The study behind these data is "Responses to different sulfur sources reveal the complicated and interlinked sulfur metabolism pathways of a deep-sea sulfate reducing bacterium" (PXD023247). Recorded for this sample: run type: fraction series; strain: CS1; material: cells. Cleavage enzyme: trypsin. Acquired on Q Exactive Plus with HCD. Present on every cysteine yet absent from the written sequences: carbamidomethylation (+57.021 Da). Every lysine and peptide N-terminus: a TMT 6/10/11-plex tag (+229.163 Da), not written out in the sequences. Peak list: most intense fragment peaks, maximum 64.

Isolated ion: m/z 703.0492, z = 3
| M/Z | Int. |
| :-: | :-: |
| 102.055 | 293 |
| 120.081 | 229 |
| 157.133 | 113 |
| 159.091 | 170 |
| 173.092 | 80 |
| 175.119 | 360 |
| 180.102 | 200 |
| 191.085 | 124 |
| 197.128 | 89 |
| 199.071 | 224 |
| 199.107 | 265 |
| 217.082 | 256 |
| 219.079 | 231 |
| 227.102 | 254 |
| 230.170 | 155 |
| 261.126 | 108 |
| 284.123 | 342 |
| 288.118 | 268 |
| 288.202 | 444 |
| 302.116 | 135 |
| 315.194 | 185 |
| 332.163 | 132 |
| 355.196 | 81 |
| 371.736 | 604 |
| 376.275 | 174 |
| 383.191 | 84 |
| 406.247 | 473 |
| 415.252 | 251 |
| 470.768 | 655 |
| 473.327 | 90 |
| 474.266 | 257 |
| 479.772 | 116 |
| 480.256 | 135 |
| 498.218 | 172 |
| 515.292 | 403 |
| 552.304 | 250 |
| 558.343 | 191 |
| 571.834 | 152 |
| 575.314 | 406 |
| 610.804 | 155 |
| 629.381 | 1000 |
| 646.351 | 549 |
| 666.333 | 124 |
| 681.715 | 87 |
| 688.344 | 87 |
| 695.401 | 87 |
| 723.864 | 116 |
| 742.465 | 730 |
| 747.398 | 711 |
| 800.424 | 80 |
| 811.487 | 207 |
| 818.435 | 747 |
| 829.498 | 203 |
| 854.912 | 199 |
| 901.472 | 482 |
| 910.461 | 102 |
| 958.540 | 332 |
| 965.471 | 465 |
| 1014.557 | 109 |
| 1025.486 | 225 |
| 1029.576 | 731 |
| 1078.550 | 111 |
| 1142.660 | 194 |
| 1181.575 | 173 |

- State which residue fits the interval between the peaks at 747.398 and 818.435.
  With a residue mass of 71.037, alanine (A) matches the gap of 71.037.

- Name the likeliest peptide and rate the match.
  * LTNAISEAIM(ox)ATATGEIR (0.99)

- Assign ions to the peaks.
  imm. E 102.06, int. AT 173.09, y1 175.12, int. M(ox)A-28 191.09, int. SE-18 199.07, int. SE 217.08, int. M(ox)A 219.08, whole tag 230.17, int. IM(ox) 261.13, int. SEA 288.12, y2 288.20, int. AIM(ox) 332.16, y4 474.27, b3 558.34, y5 575.31, b4 629.38, y6 646.35, parent-64^3+ 681.72, b5 742.47, y7 747.40, y8-18 800.42, b6-18 811.49, y8 818.44, b6 829.50, y9-64 901.47, b7 958.54, y9 965.47, y10-64 1014.56, b8 1029.58, y10 1078.55, b9 1142.66

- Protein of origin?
  Polyprenyl synthetase family protein (DQK91_13885, A0A6P1ZGX3), residues 128 to 145; number of other genes with the same peptide: 1.

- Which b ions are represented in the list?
  b3, b4, b5, b6, b7, b8 and b9.

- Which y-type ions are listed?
  y1, y2, y4, y5, y6, y7, y8, y9 and y10.

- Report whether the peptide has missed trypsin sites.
  Missed sites: 0.